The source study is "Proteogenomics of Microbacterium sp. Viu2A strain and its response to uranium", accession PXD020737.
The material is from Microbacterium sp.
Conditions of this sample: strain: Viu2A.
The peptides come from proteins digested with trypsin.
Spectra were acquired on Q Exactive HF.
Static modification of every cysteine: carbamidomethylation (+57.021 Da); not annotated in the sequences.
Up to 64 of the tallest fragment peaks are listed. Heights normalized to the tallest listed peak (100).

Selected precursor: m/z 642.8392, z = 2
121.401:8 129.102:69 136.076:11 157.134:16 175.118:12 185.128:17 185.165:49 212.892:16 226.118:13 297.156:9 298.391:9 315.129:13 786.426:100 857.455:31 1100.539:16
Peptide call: IADQAPQWSLR
Match probability: 90%
PTMs: none
Calculated mass: 1283.6622 Da
Intensity explained: 58%
Cleavages seen: 4 of 10
Fragment annotation: a2 157.13, y1 175.12, b2 185.13, int(PQ) 226.12, int(QAP) 297.16, int(ADQ) 315.13, y6 786.43, y7 857.46, y9 1100.54